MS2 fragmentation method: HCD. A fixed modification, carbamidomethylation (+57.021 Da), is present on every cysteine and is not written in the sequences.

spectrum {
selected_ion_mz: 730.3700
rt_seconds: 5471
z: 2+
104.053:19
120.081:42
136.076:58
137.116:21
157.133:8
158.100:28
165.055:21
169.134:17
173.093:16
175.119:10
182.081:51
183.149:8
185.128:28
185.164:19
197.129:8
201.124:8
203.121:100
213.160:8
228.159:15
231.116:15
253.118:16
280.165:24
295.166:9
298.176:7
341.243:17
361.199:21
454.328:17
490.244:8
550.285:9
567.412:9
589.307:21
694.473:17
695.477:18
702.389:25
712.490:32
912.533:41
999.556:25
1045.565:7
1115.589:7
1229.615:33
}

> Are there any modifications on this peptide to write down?
No, there is none to report.

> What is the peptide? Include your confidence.
MVDDSPLIVEWR
Estimated probability: 99%

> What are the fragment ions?
175.119 y1
361.199 y2
490.244 y3
589.307 y4
702.389 y5
912.533 y7
999.556 y8
1229.615 y10
231.116 b2
203.121 a2
280.165 internal SPL-H2O
298.176 internal SPL
104.053 immonium M